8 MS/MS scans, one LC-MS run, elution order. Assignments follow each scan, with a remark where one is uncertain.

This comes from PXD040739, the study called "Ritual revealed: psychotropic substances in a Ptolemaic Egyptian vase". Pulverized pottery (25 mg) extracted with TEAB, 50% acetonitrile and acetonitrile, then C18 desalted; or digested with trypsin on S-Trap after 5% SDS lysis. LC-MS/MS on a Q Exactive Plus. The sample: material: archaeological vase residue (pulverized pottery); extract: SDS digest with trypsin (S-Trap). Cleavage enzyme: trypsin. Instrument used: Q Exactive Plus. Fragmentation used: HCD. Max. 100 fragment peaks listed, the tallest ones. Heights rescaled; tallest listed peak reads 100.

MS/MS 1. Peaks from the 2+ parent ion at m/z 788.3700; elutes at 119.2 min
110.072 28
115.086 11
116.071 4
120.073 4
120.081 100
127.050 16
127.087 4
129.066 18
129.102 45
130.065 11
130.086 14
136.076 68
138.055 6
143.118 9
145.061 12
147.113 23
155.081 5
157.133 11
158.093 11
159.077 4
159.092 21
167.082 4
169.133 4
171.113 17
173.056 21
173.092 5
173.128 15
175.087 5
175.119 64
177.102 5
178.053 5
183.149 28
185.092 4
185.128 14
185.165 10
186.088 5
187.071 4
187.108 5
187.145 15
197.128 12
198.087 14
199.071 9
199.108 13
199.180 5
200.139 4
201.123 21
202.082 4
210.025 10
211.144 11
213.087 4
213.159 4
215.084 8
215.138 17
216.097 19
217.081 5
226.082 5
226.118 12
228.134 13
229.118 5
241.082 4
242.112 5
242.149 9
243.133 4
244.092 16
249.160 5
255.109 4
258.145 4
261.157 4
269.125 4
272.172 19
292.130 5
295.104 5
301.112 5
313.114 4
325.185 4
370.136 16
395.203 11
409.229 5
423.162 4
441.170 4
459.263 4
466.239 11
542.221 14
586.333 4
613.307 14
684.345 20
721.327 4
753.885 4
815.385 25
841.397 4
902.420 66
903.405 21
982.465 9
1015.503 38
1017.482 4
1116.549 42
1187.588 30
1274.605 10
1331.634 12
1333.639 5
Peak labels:
  175.119 y1 +R
  815.385 y7
  902.420 y8 +S
  1015.503 y9 +L
  1116.549 y10 +T
  1187.588 y11 +A
  1274.605 y12 +S
  1331.634 y13 +G
  173.056 b2 +DG
  244.092 b3 +A
  301.112 b4 +G
  158.093 y1-NH3
  226.082 b3-H2O
  370.136 b5-H2O
  441.170 b6-H2O
  542.221 b7-H2O
  145.061 a2
  216.097 a3
  186.088 int GAG
  120.081 imm(F)
Proposed sequence: DGAGSATLSM[+15.9949]AFAGFR with an M+1 precursor
Chance of being right: 99%
Modified residues: oxidation on M10
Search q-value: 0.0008

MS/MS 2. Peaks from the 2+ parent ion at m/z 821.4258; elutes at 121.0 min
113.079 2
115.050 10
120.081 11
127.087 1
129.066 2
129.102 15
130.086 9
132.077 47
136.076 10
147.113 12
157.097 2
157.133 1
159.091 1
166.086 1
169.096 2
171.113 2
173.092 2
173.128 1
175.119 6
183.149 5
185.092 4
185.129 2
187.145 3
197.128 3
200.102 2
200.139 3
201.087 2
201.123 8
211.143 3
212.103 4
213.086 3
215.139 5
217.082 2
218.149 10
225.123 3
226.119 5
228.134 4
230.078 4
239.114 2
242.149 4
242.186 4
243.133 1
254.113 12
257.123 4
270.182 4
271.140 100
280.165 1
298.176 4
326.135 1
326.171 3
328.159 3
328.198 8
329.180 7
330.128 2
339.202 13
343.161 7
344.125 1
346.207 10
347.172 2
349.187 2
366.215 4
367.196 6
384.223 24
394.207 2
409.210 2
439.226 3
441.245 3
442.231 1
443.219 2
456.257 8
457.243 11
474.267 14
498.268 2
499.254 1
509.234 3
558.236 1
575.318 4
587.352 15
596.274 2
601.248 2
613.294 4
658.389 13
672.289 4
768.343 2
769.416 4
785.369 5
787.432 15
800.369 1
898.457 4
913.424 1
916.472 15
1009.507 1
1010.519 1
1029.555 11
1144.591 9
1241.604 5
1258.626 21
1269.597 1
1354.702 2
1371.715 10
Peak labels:
  147.113 y1 +K
  218.149 y2 +A
  346.207 y3 +Q
  474.267 y4 +Q
  587.352 y5 +L
  658.389 y6 +A
  787.432 y7 +E
  916.472 y8 +E
  1029.555 y9 +L
  1144.591 y10 +D
  1258.626 y11 +N
  1371.715 y12 +L
  271.140 b2 +NK[+27.9949]
  384.223 b3 +L
  498.268 b4 +N
  613.294 b5 +D
  129.102 y1-H2O
  130.086 y1-NH3
  200.139 y2-H2O
  201.123 y2-NH3
  328.198 y3-H2O
  329.180 y3-NH3
  456.257 y4-H2O
  457.243 y4-NH3
  769.416 y7-H2O
  898.457 y8-H2O
  1241.604 y11-NH3
  254.113 b2-NH3
  366.215 b3-H2O
  367.196 b3-NH3
  596.274 b5-NH3
  157.133 int AL-CO
  173.092 int EA-CO
  185.129 int AL
  200.102 int QA
  201.087 int EA
  215.139 int LE-CO
  225.123 int LE-H2O
  228.134 int LN
  230.078 int ND
  242.149 int LQ
  242.186 int K[+27.9949]L-CO
  243.133 int LE
  257.123 int QQ
  270.182 int K[+27.9949]L
  328.159 int QQA
  330.128 int EEA
  343.161 int LND
  441.245 int ALQQ
  442.231 int EALQ
  499.254 int K[+27.9949]LND
Proposed sequence: NK[+27.9949]LNDLEEALQQAK
Chance of being right: 80%
Runners-up: [+27.9949]-NKLNDLEEALQQAK [5%]
Too few site-determining ions to place the modification firmly.

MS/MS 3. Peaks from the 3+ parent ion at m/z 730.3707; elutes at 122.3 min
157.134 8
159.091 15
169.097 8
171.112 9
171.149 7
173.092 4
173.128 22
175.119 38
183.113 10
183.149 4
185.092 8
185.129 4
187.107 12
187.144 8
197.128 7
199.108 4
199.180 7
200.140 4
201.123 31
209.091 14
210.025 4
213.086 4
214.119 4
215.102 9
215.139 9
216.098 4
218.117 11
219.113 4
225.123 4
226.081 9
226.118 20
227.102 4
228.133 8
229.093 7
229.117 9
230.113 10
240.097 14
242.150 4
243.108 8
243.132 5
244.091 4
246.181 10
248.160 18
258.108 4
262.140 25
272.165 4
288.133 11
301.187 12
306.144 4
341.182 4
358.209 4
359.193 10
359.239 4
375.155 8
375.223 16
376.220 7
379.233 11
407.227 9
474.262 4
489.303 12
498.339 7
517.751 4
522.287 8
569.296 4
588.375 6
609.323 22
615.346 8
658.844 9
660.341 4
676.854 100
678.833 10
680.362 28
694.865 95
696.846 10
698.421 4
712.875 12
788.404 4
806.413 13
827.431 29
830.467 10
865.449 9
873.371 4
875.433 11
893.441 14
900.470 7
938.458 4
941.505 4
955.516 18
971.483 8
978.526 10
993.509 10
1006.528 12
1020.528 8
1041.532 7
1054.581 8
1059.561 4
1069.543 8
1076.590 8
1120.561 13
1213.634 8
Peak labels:
  262.140 y2 +DK
  375.223 y3 +I
  522.287 y4 +F
  609.323 y5 +S
  680.362 y6 +A
  827.431 y7 +F
  1069.543 y9 +NQ
  806.413 b6
  893.441 b7 +S
  1006.528 b8 +L
  1120.561 b9 +N
  938.458 y8-NH3
  788.404 b6-H2O
  875.433 b7-H2O
  865.449 a7
Proposed sequence: EREQIKSLNNQFASFIDK, carrying a sodium ion in place of a proton (+21.982 Da) at an undetermined site
Chance of being right: 90%

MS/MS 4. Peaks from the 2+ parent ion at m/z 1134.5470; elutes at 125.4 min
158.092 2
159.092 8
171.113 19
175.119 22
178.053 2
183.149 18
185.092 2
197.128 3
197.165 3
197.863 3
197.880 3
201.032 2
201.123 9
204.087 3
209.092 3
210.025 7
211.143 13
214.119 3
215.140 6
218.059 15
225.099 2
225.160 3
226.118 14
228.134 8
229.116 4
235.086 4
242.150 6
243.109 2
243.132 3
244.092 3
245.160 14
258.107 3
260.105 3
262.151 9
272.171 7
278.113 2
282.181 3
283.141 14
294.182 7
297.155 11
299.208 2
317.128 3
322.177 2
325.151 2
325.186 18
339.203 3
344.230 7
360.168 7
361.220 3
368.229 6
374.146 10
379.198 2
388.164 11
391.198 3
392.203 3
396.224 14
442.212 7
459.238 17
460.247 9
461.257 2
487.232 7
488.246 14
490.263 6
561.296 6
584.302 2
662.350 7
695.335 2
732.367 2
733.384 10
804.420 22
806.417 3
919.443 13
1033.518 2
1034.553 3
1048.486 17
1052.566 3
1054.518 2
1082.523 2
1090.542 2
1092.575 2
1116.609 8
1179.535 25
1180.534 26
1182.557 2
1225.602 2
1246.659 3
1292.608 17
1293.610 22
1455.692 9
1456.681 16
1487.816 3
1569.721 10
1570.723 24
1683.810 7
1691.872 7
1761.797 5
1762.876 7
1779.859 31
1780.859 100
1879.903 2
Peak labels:
  175.119 y1 +R
  262.151 y2 +S
  361.220 y3 +V
  490.263 y4 +E
  561.296 y5 +A
  662.350 y6 +T
  733.384 y7 +A
  804.420 y8 +A
  919.443 y9 +D
  1048.486 y10 +E
  1179.535 y11 +M
  1292.608 y12 +L
  1455.692 y13 +Y
  1569.721 y14 +N
  1779.859 y16 +PI
  214.119 b3 +GVG
  374.146 b4 +C[+57.0215]
  487.232 b5 +I
  158.092 y1-NH3
  459.238 a5
  258.107 int DAA
  317.128 int VGC[+57.0215]
  325.186 int PIN
  391.198 int INY
  1180.534 y11 iso1
  1293.610 y12 iso1
  1570.723 y14 iso1
  1780.859 y16 iso1
Proposed sequence: GVGC[+57.0215]IPINYLMEDAATAEVSR with an M+2 precursor
Chance of being right: 70%
Runners-up: GVGC[+57.0215]IPIN[+0.9840]YLMEDAATAEVSR with an M+1 precursor [25%]
Deamidation and a 13C precursor both add about 1 Da.

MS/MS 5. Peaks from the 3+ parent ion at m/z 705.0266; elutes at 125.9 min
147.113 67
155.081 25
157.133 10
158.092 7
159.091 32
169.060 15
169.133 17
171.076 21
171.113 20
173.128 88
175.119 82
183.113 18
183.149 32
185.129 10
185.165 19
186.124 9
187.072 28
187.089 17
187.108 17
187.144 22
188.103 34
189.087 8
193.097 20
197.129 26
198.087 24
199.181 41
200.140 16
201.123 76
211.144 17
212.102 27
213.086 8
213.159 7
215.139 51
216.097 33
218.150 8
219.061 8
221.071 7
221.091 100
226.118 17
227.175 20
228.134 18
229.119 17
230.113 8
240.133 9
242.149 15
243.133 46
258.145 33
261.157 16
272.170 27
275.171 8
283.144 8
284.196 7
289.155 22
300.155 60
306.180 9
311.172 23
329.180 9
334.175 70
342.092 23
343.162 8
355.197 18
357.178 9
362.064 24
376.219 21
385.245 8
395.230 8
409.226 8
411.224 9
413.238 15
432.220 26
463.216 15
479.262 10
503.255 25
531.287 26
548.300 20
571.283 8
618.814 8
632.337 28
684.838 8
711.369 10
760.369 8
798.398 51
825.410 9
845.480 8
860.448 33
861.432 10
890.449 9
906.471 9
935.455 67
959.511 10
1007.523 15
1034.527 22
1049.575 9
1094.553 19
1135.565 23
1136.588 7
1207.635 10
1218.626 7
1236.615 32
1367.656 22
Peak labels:
  147.113 y1 +K
  275.171 y2 +Q
  376.219 y3 +T
  548.300 y5 +TA
  711.369 y6 +Y
  798.398 y7 +S
  935.455 y8 +H
  1034.527 y9 +V
  1135.565 y10 +T
  1236.615 y11 +T
  618.814 y11++
  258.145 y2-NH3
Proposed sequence: FGIIEGLM[+15.9949]TTVHSYTATQK
Chance of being right: 98%
Modified residues: oxidation on M8
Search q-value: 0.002

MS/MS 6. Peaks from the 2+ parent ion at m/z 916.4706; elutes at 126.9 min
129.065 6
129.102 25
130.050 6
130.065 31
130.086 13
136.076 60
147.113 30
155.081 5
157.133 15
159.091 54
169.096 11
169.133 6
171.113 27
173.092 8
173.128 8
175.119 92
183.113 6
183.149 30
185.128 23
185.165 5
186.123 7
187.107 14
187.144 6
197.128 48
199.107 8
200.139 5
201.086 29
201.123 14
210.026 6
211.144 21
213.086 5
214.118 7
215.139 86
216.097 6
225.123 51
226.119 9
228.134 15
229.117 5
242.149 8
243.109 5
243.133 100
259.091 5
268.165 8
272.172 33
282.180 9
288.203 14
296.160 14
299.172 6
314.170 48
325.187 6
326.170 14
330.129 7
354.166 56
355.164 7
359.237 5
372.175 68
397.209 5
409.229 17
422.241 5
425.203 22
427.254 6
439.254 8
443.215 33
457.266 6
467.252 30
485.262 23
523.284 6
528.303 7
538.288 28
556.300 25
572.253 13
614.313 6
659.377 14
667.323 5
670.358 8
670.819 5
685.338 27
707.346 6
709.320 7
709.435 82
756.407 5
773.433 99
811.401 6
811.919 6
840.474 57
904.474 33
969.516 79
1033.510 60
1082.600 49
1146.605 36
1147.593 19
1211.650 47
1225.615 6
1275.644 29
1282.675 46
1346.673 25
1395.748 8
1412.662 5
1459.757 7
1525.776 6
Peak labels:
  175.119 y1 +R
  288.203 y2 +I
  359.237 y3 +A
  773.433 y7
  904.474 y8 +M
  1033.510 y9 +E
  1146.605 y10 +I
  1275.644 y11 +E
  1346.673 y12 +A
  1459.757 y13 +L
  243.133 b2 +EI
  372.175 b3 +E
  485.262 b4 +L
  556.300 b5 +A
  685.338 b6 +E
  709.435 y7-CH4SO
  756.407 y7-NH3
  840.474 y8-CH4SO
  969.516 y9-CH4SO
  1082.600 y10-CH4SO
  1211.650 y11-CH4SO
  1282.675 y12-CH4SO
  225.123 b2-H2O
  354.166 b3-H2O
  467.252 b4-H2O
  538.288 b5-H2O
  667.323 b6-H2O
  215.139 a2
  457.266 a4
  528.303 a5
  155.081 int PG
  157.133 int LA-CO
  171.113 int GL
  173.092 int AE-CO
  185.128 int LA
  201.086 int AE
  268.165 int PGL
  296.160 int ELA-H2O
  314.170 int ELA
  427.254 int IELA
  443.215 int ELAE
Proposed sequence: EIELAEIEMPGLM[+15.9949]AIR with an M+1 precursor
Chance of being right: 55%
Runners-up: EIELAEIEMP[+15.9949]GLMAIR with an M+1 precursor [40%]
Too few site-determining ions to place the modification firmly.

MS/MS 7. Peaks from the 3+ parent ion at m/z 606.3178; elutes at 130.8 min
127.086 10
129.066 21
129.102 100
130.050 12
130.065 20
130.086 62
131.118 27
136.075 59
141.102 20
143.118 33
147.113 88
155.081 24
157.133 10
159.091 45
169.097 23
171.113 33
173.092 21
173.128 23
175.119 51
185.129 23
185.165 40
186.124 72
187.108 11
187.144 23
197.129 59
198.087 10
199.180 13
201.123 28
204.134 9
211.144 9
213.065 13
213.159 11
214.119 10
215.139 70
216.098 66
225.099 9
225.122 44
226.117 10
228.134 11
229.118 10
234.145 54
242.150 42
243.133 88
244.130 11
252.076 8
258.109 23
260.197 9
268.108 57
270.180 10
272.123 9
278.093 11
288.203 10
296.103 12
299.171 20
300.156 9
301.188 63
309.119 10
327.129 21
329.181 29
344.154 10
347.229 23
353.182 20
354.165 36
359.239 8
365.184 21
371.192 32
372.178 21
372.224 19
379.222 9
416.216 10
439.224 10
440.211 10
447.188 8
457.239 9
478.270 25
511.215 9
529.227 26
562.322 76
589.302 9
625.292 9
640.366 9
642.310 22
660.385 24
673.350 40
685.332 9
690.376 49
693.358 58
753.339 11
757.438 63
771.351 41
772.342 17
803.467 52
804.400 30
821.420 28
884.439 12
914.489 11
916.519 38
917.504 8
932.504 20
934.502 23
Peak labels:
  175.119 y1 +R
  288.203 y2 +I
  359.239 y3 +A
  660.385 y6 +GLM
  757.438 y7 +P
  379.222 y7++
  243.133 b2 +EI
  372.178 b3 +E
  685.332 b6 +LAE
  225.122 b2-H2O
  354.165 b3-H2O
  215.139 a2
Proposed sequence: EIELAEIEMPGLMAIR with an M+2 precursor
Chance of being right: 99%
Modified residues: none
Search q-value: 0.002

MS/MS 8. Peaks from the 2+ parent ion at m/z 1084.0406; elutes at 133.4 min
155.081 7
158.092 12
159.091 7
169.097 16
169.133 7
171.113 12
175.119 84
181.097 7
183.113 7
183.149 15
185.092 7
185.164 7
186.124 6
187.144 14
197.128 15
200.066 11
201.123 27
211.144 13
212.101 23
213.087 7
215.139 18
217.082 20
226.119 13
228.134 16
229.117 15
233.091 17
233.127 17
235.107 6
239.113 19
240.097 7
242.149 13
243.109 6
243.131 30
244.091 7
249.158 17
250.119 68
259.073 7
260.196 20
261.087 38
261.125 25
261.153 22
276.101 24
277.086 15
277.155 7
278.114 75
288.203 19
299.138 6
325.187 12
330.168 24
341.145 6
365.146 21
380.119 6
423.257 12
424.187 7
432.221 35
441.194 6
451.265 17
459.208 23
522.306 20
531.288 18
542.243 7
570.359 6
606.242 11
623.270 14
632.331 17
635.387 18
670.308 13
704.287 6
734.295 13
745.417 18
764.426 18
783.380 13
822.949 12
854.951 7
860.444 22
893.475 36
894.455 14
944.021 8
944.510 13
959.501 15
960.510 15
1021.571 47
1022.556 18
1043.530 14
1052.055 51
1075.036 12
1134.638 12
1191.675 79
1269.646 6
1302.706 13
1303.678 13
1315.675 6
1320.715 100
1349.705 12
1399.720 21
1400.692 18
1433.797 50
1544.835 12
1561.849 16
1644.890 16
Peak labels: no ion series assigned
Proposed sequence: no reliable match